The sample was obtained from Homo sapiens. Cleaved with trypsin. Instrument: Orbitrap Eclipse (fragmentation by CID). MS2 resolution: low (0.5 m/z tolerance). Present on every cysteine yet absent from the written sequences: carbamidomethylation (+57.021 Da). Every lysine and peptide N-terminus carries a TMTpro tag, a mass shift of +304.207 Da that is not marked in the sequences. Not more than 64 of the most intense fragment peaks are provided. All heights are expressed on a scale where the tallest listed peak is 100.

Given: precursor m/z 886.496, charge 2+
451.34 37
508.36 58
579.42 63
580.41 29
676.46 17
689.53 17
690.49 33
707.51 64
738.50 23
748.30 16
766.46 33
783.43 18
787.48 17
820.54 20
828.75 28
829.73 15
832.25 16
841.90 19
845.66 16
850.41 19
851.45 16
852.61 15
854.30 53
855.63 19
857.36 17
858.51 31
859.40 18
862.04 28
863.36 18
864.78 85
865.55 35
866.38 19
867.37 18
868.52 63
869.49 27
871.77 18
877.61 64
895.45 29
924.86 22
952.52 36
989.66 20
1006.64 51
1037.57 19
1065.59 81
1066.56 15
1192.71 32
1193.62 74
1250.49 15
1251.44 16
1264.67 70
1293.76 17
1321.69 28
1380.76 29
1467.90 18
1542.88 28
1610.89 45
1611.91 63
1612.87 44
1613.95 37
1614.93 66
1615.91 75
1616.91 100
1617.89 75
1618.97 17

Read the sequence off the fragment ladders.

The neutral mass of the precursor (m/z 886.496, 2+) is 1770.977 Da.

In the y series, reading runs from the C-terminus and begins at water plus a proton (19.018):
y2 508.36: +489.34 = possibly G + K(+304.21) (order not shown)
y3 579.42: +71.06 = A
y4 707.51: +128.09 = Q
y5 820.54: +113.03 = L/I
y? 1006.64: +186.10 = possibly W, or A + D, or E + G, or S + V (order not shown)
y? 1192.71: +186.07 = W
y? 1293.76: +101.05 = T
y? 1380.76: +87.00 = S
Whole peptide (MH+) minus the last y ion: 391.22 = S with the terminal +304.21

Stepping through the b ions from the N-terminus, beginning from a proton (1.007):
b? 580.41: +579.40 = possibly C(+57.02) + D, or F + Q, or M(+15.99) + Q, after taking off the terminal +304.21 (order not shown)
b? 766.46: +186.05 = W
b? 895.45: +128.99 = E
b? 952.52: +57.07 = G
b? 1065.59: +113.07 = L/I
b? 1193.62: +128.03 = Q
b? 1264.67: +71.05 = A
b? 1321.69: +57.02 = G
Step from the final b ion to the whole peptide (MH+ - H2O): 432.28 = K(+304.21)

The peptide SSTWEGIQAGK is the match, with a theoretical mass of 1770.976 Da. The mass differences alone cannot distinguish L from I.

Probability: 99%
Assignments: 1065.59 b7; 1193.62 b8; 1264.67 b9; 707.51 y4; 579.42 y3; 508.36 y2; 1006.64 y7; 451.34 y1 or a2; 952.52 b6; 766.46 b4; 1192.71 y8; 895.45 b5; 1380.76 y10; 580.41 b3; 1321.69 b10; 738.50 a4; 989.66 y7-NH3; 820.54 y5; 1037.57 a7; 689.53 y4-H2O; 1293.76 y9; 1066.56 b7 M+1